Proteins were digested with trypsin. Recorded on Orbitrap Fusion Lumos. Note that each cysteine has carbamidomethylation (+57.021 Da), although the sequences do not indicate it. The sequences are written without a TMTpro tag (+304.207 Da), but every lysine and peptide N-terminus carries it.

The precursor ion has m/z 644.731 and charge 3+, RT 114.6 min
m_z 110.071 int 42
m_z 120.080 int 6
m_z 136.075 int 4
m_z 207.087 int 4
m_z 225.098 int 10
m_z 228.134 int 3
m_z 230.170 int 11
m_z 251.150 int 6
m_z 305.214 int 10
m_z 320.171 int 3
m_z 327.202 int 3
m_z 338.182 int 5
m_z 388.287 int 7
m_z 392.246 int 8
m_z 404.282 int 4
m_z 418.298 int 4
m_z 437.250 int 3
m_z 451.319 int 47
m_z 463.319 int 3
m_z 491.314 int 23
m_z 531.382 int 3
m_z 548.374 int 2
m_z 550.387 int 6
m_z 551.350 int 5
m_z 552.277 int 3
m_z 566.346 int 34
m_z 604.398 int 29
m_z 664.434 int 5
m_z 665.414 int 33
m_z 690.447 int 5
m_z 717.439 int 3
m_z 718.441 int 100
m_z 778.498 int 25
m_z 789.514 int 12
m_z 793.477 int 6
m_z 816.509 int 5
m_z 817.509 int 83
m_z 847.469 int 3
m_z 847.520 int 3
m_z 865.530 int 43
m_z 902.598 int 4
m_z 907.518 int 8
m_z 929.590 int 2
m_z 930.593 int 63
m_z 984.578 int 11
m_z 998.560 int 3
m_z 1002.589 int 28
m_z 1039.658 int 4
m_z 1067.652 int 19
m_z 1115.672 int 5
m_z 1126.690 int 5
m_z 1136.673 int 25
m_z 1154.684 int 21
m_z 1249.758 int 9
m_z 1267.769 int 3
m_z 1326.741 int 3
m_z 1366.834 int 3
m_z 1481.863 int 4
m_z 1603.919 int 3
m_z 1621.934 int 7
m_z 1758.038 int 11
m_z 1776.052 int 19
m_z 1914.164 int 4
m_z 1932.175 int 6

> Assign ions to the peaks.
* 718.441 = b4
* 817.509 = b5
* 930.593 = b6
* 451.319 = y1
* 865.530 = y5
* 110.071 = Imm-H
* 566.346 = y2
* 665.414 = y3
* 604.398 = b3
* 1002.589 = y6
* 1136.673 = b8-18
* 778.498 = y4
* 491.314 = b2
* 1154.684 = b8
* 1067.652 = b7
* 789.514 = a5
* 984.578 = y6-18
* 305.214 = tag ion
* 225.098 = internal-HS
* 1249.758 = b9-18
* 392.246 = b1
* 251.150 = internal-LH
* 1932.175 = p
* 338.182 = internal-LHS
* 1126.690 = a8
* 1115.672 = y7
* 690.447 = a4
* 1039.658 = a7
* 1481.863 = b11
* 902.598 = a6
* 207.087 = internal-HS-18
* 228.134 = internal-LN
* 847.520 = y5-18
* 320.171 = internal-LHS-18
* 437.250 = internal-VLHS
* 1267.769 = b9
* 1366.834 = b10
* 463.319 = a2
* 327.202 = internal-VLN

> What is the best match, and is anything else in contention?
SVLNVLHSLVDK
Estimated confidence: very high
Also possible: none in contention

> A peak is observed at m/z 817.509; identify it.
The ion b5 gives the peak at m/z 817.509; it corresponds to the first 5 residues (SVLNV), charge 1+.

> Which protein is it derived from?
Eukaryotic translation initiation factor 3 subunit L (Eif3l, Q8QZY1), residues 226 to 237.

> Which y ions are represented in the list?
y1, y2, y3, y4, y5, y6 and y7.

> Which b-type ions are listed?
b1, b2, b3, b4, b5, b6, b7, b8, b9, b10 and b11.